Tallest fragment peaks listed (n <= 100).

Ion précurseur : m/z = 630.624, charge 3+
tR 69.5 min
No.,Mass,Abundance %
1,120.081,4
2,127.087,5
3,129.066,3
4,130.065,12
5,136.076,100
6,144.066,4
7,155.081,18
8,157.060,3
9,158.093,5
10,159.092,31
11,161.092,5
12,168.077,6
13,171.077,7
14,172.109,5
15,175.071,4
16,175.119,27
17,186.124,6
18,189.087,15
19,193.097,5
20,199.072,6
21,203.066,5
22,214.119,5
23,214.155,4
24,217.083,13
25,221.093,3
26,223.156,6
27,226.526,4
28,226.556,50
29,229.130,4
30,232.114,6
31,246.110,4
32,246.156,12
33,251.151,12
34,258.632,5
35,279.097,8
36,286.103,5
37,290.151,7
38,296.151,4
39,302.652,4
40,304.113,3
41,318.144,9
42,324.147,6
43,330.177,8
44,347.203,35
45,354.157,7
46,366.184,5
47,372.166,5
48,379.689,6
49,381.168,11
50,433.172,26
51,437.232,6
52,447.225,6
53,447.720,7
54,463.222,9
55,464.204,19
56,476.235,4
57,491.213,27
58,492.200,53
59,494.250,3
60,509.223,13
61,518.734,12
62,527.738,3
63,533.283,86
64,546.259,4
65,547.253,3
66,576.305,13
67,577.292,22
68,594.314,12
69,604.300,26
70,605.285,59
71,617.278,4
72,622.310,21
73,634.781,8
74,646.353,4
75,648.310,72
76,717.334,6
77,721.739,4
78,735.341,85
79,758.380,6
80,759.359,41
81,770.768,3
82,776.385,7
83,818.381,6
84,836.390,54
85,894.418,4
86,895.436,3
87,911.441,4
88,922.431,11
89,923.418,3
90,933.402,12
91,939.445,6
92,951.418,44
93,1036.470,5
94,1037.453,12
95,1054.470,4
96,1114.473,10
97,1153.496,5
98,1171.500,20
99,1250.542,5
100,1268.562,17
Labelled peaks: immonium Y 136.076; y4 533.283; y6 735.341; y5 648.310; b5-NH3 605.285; y7 836.390; b4-NH3 492.200; y8 951.418; b7-NH3 759.359; y3 347.203; immonium W 159.092; y1 175.119; b4-H2O 491.213; int(PGYD) 433.172; b5-H2O 604.300; b5 622.310; y10 1171.500; int(PG) 155.081; y11 1268.562; int(TS) 189.087; int(DT) 217.083; b4 509.223; b9-H2O²⁺ 518.734; a5 594.314; y8-H2O 933.402; b9-NH3 1037.453; y2 246.156; int(HL) 251.151; int(GWH) 381.168; y9 1114.473; int(PGY) 318.144; int(YD) 279.097; y3-NH3 330.177; y11²⁺ 634.781; b7 776.385; b3-H2O 354.157; int(TS-H2O) 171.077; b2-H2O 168.077; y7-H2O 818.381; y6-H2O 717.334; b7-H2O 758.380; int(HL-CO) 223.156; b7-H2O²⁺ 379.689; b8 939.445; int(WHL) 437.232; int(DT-H2O) 199.072; int(WH) 324.147; int(PG-CO) 127.087; y4-NH3²⁺ 258.632; int(GY-CO) 193.097; int(SD) 203.066; int(DTS-H2O) 286.103; b9-H2O 1036.470; int(TS-CO) 161.092; b3 372.166; y11-H2O 1250.542; y10-H2O 1153.496; a2 158.093; y2-NH3 229.130; b4-H2O²⁺ 246.110; b5-H2O²⁺ 302.652; int(SD-CO) 175.071; int(WH-CO) 296.151; b9 1054.470; b9²⁺ 527.738; int(DTS) 304.113; int(GWHL) 494.250; int(GY) 221.093
Best hit: QGWHLPGYDTSDWTAR
Conf.: 99%
PTMs: none
Formula: C85H116N24O26
Calculated monoisotopic mass: 1888.8493 Da
Explained intensity: 83%
Cleavages seen: 13 of 15
Observed mass: 1888.850 Da

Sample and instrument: Biological source: Fomitopsis pinicola. Digest: trypsin. Mass spectrometer used: Orbitrap Exploris 480.